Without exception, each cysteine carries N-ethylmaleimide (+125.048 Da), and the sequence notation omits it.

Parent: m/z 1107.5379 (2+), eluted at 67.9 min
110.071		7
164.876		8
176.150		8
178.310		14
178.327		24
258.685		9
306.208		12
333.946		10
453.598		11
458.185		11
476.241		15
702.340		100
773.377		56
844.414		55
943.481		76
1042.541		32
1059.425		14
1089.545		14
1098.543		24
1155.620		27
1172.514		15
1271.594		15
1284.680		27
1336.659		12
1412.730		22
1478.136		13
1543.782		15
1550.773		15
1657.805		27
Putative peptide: VADDGVNMQELVVAAPEAGSNK
Assignment confidence: 99%
Also possible: nothing close
Modified residues: none
Elemental formula: C92H152N26O35S
Theoretical neutral mass: 2213.0634 Da
Share of listed intensity explained: 77%
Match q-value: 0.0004
Organism: Rhodotorula toruloides
Precursor neutral mass: 2213.061 Da
Order taken from the database: V1-G5, P16-E17, A18-K22
Ions assigned:
476.241 y5
702.340 y7 +PE
773.377 y8 +A
844.414 y9 +A
943.481 y10 +V
1042.541 y11 +V
1155.620 y12 +L
1284.680 y13 +E
1412.730 y14 +Q
1543.782 y15 +M
1657.805 y16 +N
458.185 b5
1059.425 b10
1172.514 b11 +L
1271.594 b12 +V
1098.543 parent-H2O^2

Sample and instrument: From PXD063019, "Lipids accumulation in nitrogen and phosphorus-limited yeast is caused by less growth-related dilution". The study's record names Yarrowia lipolytica and Rhodotorula toruloides. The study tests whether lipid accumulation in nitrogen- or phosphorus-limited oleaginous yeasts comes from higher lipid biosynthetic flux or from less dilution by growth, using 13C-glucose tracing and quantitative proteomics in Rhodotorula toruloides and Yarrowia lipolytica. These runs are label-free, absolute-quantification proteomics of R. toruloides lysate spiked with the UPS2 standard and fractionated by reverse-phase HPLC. Recorded for this sample: strain: IFO0880; material: cells; method: label-free data-dependent acquisition, Orbitrap Fusion Lumos. Proteins were proteolysed with trypsin. Fragmentation mode: HCD.